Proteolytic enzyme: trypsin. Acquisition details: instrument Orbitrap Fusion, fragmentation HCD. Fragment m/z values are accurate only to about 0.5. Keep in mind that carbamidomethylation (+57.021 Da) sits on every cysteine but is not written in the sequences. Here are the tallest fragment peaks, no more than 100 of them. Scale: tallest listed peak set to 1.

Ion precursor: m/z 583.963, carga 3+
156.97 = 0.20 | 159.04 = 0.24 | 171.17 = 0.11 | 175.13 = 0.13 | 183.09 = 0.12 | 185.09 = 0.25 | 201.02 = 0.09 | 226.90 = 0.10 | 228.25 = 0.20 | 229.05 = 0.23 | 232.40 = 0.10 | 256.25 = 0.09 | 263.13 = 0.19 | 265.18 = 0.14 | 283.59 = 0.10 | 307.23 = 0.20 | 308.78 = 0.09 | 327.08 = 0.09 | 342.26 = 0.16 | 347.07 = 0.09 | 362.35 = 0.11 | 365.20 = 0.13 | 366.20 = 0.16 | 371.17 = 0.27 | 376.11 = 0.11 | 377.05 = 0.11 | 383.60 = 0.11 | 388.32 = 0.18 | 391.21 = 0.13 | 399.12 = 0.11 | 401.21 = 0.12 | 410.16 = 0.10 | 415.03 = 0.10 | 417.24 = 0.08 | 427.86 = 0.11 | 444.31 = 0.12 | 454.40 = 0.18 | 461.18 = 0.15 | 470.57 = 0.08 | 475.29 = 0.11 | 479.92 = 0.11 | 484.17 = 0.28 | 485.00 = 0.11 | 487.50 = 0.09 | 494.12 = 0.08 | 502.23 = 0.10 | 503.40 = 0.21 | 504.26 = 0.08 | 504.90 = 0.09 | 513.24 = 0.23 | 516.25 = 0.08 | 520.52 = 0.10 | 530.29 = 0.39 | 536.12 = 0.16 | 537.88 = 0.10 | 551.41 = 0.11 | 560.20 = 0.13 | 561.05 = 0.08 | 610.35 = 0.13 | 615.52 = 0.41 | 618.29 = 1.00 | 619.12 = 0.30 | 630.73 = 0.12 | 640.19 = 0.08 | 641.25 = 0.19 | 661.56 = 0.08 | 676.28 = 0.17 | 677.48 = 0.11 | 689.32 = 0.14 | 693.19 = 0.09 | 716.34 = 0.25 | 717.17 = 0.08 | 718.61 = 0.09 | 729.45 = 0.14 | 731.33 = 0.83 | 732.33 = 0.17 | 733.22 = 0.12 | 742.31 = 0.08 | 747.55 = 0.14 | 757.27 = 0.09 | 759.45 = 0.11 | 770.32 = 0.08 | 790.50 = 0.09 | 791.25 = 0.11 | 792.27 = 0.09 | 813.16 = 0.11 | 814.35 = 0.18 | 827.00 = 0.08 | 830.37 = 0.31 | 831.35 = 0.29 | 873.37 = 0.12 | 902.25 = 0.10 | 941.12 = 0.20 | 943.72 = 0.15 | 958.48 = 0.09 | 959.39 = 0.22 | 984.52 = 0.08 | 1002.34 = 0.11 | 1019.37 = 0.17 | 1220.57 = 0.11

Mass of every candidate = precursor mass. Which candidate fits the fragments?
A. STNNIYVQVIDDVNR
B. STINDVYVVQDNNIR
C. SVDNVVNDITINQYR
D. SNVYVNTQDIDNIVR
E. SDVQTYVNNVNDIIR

Best fit: A

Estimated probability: 0.99
Fragment assignments: y1+ = 175.13, y3+ = 388.32, y4+ = 503.40, y5+ = 618.29, y6+ = 731.33, y7+ = 830.37, y8+ = 958.48, y8++ = 479.92, y10+ = 1220.57, b4+ = 417.24, b5+ = 530.29, b6+ = 693.19, b11-H2O++ = 615.52, y4+ isotope = 504.26, y5+ isotope = 619.12, y6+ isotope = 732.33